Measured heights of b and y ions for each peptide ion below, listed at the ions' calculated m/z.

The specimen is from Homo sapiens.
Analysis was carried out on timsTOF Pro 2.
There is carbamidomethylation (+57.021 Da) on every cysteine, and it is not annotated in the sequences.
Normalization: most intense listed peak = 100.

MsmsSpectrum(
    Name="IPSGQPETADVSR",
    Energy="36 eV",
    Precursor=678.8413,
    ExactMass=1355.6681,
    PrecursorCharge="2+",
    peakList=[
    (262.1510, 100, "y2+"),
    (298.1761, 85, "b3+"),
    (361.2194, 52, "y3+"),
    (483.2562, 91, "b5+"),
    (547.2834, 94, "y5+"),
    (648.3311, 90, "y6+"),
    (874.4265, 83, "y8+"),
    (996.4633, 52, "b10+"),
    (1059.5065, 26, "y10+"),
    (1146.5386, 35, "y11+")
]
)

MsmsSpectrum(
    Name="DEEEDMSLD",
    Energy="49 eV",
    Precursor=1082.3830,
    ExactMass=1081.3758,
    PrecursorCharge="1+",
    peakList=[
    (245.0768, 88, "b2+"),
    (374.1194, 58, "b3+"),
    (465.2014, 35, "y4+"),
    (503.1620, 31, "b4+"),
    (580.2283, 100, "y5+"),
    (618.1890, 64, "b5+"),
    (709.2709, 42, "y6+"),
    (749.2294, 100, "b6+"),
    (836.2615, 48, "b7+"),
    (838.3135, 18, "y7+"),
    (949.3455, 40, "b8+")
]
)

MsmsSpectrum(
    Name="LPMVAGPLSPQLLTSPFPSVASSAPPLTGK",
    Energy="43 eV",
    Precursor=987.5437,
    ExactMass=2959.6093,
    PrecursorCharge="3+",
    peakList=[
    (305.1819, 54, "y3+"),
    (606.3351, 52, "y13++"),
    (612.3715, 100, "y6+"),
    (679.8694, 31, "y14++"),
    (728.3958, 28, "y15++"),
    (779.4484, 77, "b8+"),
    (857.4727, 7, "y9+"),
    (866.4804, 34, "b9+"),
    (928.5098, 46, "y10+"),
    (1048.0753, 62, "y21++"),
    (1091.5913, 41, "y22++"),
    (1091.5918, 38, "b11+"),
    (1204.6759, 35, "b12+"),
    (1211.6631, 32, "y13+"),
    (1455.7842, 19, "y15+")
]
)

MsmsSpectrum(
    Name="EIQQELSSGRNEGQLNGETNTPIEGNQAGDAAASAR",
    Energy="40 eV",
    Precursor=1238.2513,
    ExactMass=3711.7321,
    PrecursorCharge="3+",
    peakList=[
    (371.1925, 88, "b3+"),
    (475.2623, 95, "y5+"),
    (499.2511, 41, "b4+"),
    (546.2994, 63, "y6+"),
    (714.3473, 42, "y15++"),
    (718.3478, 51, "y8+"),
    (764.8712, 100, "y16++"),
    (828.4098, 35, "b7+"),
    (965.4485, 50, "y20++"),
    (1088.5079, 86, "y12+"),
    (1143.5333, 53, "b21++"),
    (1236.0732, 70, "y25++"),
    (1248.6017, 70, "b23++"),
    (1428.6714, 80, "b13+"),
    (1584.2272, 56, "b30++")
]
)

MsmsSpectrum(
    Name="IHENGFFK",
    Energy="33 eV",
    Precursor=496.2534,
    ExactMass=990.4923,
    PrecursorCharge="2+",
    peakList=[
    (251.1503, 23, "b2+"),
    (294.1812, 57, "y2+"),
    (380.1928, 82, "b3+"),
    (441.2496, 57, "y3+"),
    (498.2711, 73, "y4+"),
    (551.2573, 100, "b5+"),
    (612.3140, 10, "y5+"),
    (741.3566, 51, "y6+"),
    (878.4155, 22, "y7+")
]
)

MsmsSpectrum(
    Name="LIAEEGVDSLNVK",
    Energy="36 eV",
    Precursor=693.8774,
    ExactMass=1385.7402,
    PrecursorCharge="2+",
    peakList=[
    (227.1754, 37, "b2+"),
    (246.1812, 16, "y2+"),
    (298.2125, 44, "b3+"),
    (360.2242, 46, "y3+"),
    (427.2551, 30, "b4+"),
    (473.3082, 20, "y4+"),
    (556.2977, 23, "b5+"),
    (560.3402, 51, "y5+"),
    (613.3192, 19, "b6+"),
    (675.3672, 29, "y6+"),
    (774.4356, 21, "y7+"),
    (831.4570, 79, "y8+"),
    (960.4996, 93, "y9+"),
    (1089.5422, 70, "y10+"),
    (1160.5793, 100, "y11+"),
    (1240.6420, 4, "b12+"),
    (1273.6635, 15, "y12+")
]
)

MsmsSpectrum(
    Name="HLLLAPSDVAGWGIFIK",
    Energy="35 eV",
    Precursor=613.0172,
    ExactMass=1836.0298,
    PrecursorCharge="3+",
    peakList=[
    (260.1969, 60, "y2+"),
    (407.2653, 9, "y3+"),
    (424.2372, 100, "b8++"),
    (477.3184, 81, "b4+"),
    (520.3494, 33, "y4+"),
    (548.3555, 79, "b5+"),
    (659.3511, 10, "b13++"),
    (763.4501, 25, "y6+"),
    (820.4716, 47, "y7+"),
    (847.4672, 59, "b8+"),
    (891.5087, 30, "y8+")
]
)

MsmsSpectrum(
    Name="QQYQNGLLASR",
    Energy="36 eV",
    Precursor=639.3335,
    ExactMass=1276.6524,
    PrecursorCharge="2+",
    peakList=[
    (262.1510, 100, "y2+"),
    (446.2722, 88, "y4+"),
    (559.3562, 48, "y5+"),
    (616.3777, 64, "y6+"),
    (730.4206, 51, "y7+"),
    (858.4792, 62, "y8+"),
    (1021.5425, 48, "y9+")
]
)

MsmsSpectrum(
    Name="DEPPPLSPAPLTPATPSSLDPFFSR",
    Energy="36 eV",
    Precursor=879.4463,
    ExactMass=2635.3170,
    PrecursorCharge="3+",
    peakList=[
    (245.0768, 47, "b2+"),
    (327.1739, 82, "y5++"),
    (342.1296, 43, "b3+"),
    (439.1823, 70, "b4+"),
    (556.2878, 25, "y4+"),
    (576.7878, 74, "y10++"),
    (649.3192, 48, "b6+"),
    (653.3406, 48, "y5+"),
    (711.3566, 57, "y13++"),
    (736.3512, 66, "b7+"),
    (761.8804, 53, "y14++"),
    (768.3675, 17, "y6+"),
    (818.4225, 7, "y15++"),
    (866.9489, 52, "y16++"),
    (881.4516, 49, "y7+"),
    (904.4411, 17, "b9+"),
    (950.9938, 26, "y18++"),
    (968.4836, 60, "y8+"),
    (1001.4938, 100, "b10+"),
    (1055.5156, 35, "y9+"),
    (1114.5779, 43, "b11+"),
    (1148.1046, 47, "y22++"),
    (1152.5684, 17, "y10+"),
    (1215.6256, 9, "b12+"),
    (1253.6161, 24, "y11+"),
    (1324.6532, 30, "y12+"),
    (1383.7155, 31, "b14+"),
    (1421.7059, 9, "y13+"),
    (1522.7537, 32, "y14+")
]
)

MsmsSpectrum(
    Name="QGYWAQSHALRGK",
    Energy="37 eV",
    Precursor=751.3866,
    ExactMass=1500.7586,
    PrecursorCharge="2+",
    peakList=[
    (360.2354, 57, "y3+"),
    (473.3195, 62, "y4+"),
    (544.3566, 100, "y5+"),
    (606.2671, 87, "b5+"),
    (958.4166, 92, "b8+"),
    (1029.4537, 73, "b9+"),
    (1142.5377, 29, "b10+")
]
)

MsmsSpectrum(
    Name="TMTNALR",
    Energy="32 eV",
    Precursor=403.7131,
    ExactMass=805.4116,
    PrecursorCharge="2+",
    peakList=[
    (288.2030, 38, "y2+"),
    (359.2401, 100, "y3+"),
    (473.2831, 43, "y4+"),
    (574.3307, 47, "y5+"),
    (705.3712, 47, "y6+")
]
)

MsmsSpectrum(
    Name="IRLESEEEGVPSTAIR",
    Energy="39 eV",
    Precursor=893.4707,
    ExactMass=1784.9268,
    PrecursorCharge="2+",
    peakList=[
    (270.1924, 83, "b2+"),
    (512.3191, 100, "b4+"),
    (547.3198, 79, "y5+"),
    (644.3726, 64, "y6+"),
    (728.3937, 59, "b6+"),
    (857.4363, 71, "b7+"),
    (929.5051, 42, "y9+"),
    (986.4789, 62, "b8+"),
    (1043.5004, 65, "b9+"),
    (1142.5688, 29, "b10+"),
    (1274.6223, 50, "y12+")
]
)

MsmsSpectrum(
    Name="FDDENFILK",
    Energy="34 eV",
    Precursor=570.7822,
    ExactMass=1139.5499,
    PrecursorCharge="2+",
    peakList=[
    (520.3494, 87, "y4+"),
    (621.2151, 100, "b5+"),
    (634.3923, 42, "y5+"),
    (763.4349, 39, "y6+"),
    (768.2835, 32, "b6+"),
    (878.4618, 54, "y7+"),
    (993.4888, 79, "y8+")
]
)

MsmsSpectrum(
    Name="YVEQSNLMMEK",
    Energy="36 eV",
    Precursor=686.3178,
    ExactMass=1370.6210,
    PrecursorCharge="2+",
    peakList=[
    (263.1390, 72, "b2+"),
    (276.1554, 42, "y2+"),
    (392.1816, 13, "b3+"),
    (407.1959, 37, "y3+"),
    (520.2402, 44, "b4+"),
    (538.2364, 93, "y4+"),
    (651.3204, 27, "y5+"),
    (765.3633, 45, "y6+"),
    (834.3992, 41, "b7+"),
    (852.3954, 100, "y7+"),
    (965.4397, 36, "b8+"),
    (980.4540, 71, "y8+"),
    (1109.4966, 33, "y9+"),
    (1208.5649, 7, "y10+")
]
)